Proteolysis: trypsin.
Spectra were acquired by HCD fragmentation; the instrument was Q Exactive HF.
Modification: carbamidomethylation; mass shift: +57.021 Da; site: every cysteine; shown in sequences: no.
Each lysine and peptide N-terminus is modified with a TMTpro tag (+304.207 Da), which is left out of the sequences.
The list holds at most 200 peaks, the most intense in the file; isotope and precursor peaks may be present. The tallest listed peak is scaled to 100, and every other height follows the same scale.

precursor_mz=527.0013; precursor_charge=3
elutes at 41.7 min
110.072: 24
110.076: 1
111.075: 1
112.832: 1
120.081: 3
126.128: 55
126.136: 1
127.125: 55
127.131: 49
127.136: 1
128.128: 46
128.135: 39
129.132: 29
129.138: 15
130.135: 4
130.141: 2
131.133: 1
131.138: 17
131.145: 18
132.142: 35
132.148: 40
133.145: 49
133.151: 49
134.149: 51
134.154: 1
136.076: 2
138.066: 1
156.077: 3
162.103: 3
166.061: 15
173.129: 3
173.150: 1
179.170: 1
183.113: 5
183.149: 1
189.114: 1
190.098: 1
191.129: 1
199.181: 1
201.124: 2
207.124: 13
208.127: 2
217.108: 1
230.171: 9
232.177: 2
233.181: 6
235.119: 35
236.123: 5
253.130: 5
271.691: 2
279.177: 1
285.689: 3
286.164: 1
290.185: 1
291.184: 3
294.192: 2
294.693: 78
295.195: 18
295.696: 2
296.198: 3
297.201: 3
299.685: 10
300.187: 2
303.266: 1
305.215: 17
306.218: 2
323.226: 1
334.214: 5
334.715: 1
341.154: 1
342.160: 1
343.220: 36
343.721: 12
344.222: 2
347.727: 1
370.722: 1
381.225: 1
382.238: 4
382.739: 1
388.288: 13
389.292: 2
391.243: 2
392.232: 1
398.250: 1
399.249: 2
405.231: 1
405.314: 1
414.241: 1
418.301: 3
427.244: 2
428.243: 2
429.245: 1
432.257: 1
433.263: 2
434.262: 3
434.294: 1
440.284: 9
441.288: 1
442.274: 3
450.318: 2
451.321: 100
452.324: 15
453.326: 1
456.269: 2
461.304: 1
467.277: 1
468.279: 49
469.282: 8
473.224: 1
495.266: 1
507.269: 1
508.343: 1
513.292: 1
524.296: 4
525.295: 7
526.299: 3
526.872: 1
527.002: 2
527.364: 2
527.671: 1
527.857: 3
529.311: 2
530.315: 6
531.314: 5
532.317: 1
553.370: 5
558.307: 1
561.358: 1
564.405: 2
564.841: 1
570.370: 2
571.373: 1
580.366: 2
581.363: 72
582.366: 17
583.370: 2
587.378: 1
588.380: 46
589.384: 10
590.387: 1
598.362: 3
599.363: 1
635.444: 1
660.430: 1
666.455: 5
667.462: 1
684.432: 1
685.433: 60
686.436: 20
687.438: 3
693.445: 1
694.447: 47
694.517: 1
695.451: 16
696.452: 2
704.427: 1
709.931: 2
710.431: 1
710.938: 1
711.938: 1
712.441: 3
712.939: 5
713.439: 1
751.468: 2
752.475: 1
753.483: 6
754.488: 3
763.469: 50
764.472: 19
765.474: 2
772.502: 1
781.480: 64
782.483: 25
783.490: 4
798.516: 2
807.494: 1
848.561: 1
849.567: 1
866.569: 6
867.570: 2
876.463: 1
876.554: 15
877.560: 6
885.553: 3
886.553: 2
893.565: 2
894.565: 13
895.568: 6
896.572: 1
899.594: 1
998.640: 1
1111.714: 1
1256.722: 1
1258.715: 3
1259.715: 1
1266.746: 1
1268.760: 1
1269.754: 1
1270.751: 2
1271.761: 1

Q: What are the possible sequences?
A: YLLSLPHK
Confidence: high

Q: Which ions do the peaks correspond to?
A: 110.072 H immonium, 111.075 H immonium isotope, 126.128 reporter ion, 126.136 reporter ion, 127.125 reporter ion, 127.131 reporter ion, 127.136 reporter ion, 128.128 reporter ion, 128.135 reporter ion, 129.132 reporter ion, 129.138 reporter ion, 130.135 reporter ion, 130.141 reporter ion, 131.133 reporter ion, 131.138 reporter ion, 131.145 reporter ion, 132.142 reporter ion, 132.148 reporter ion, 133.145 reporter ion, 133.151 reporter ion, 134.149 reporter ion, 134.154 reporter ion, 136.076 Y immonium, 173.129 LS-CO internal, 183.113 LS-H2O internal, 201.124 LS internal, 207.124 PH-CO internal, 208.127 PH-CO internal isotope, 235.119 PH internal, 236.123 PH internal isotope, 294.693 y_2++, 295.195 y_2++ isotope, 295.696 y_2++ 2nd isotope, 305.215 intact tag, 306.218 intact tag isotope, 343.220 y_3++, 343.721 y_3++ isotope, 344.222 y_3++ 2nd isotope, 434.294 y_1-NH3+, 440.284 a_1+, 441.288 a_1+ isotope, 451.321 y_1+, 452.324 y_1+ isotope, 453.326 y_1+ 2nd isotope, 468.279 b_1+, 469.282 b_1+ isotope, 527.002 parent+++, 553.370 a_2+, 564.841 b_7++, 570.370 y_2-H2O+, 571.373 y_2-H2O+ isotope, 581.363 b_2+, 582.366 b_2+ isotope, 583.370 b_2+ 2nd isotope, 588.380 y_2+, 589.384 y_2+ isotope, 590.387 y_2+ 2nd isotope, 666.455 a_3+, 667.462 a_3+ isotope, 685.433 y_3+, 686.436 y_3+ isotope, 687.438 y_3+ 2nd isotope, 694.447 b_3+, 695.451 b_3+ isotope, 696.452 b_3+ 2nd isotope, 753.483 a_4+, 754.488 a_4+ isotope, 763.469 b_4-H2O+, 764.472 b_4-H2O+ isotope, 765.474 b_4-H2O+ 2nd isotope, 781.480 b_4+, 782.483 b_4+ isotope, 783.490 b_4+ 2nd isotope, 798.516 y_4+, 866.569 a_5+, 867.570 a_5+ isotope, 876.554 b_5-H2O+, 877.560 b_5-H2O+ isotope, 885.553 y_5+, 886.553 y_5+ isotope, 894.565 b_5+, 895.568 b_5+ isotope, 896.572 b_5+ 2nd isotope, 998.640 y_6+, 1111.714 y_7+

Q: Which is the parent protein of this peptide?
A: Mitogen-activated protein kinase 1 (MAPK1, P28482), residues 263 to 270.

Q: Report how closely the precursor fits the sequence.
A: The calculated m/z comes out at 527.0003, for an error of +1.9 ppm.

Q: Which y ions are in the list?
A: y1, y2, y3, y4, y5, y6 and y7.